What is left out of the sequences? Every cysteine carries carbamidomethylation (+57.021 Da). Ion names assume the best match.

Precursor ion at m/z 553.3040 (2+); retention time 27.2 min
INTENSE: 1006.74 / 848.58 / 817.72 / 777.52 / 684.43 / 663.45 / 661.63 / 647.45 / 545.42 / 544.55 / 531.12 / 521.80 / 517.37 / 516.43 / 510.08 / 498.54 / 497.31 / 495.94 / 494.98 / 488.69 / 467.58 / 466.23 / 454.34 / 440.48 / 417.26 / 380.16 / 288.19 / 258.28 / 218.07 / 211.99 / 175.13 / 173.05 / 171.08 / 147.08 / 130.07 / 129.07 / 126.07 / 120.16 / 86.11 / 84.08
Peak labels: y_1 = 147.08; y_2 = 218.07; y_4 = 417.26; y_5 = 516.43; y_6 = 663.45; y_7 = 777.52; y_8 = 848.58; y_10 = 1006.74; b_3 = 258.28; a_2 or y_1-H2O = 129.07; precursor-H2O++ = 544.55; Imm-F = 120.16
Best candidate: VGTANFVAQAK, 99%
Mods: none | Molecular formula: C49H80N14O15 | Error: +0.6 ppm | Explained intensity: 32% | Bond coverage: 8 of 10 | From protein: Transmembrane protein (TGME49_240440, S8F7H7) | Location: 209-219 | Species: Toxoplasma gondii | Order taken from the database: G2-T3, A8-Q9

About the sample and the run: Taxon: Toxoplasma gondii. The protein sample was treated with trypsin for digestion. Analysis was carried out on Orbitrap Eclipse. Low-resolution MS/MS; allow 0.5 m/z on fragment masses.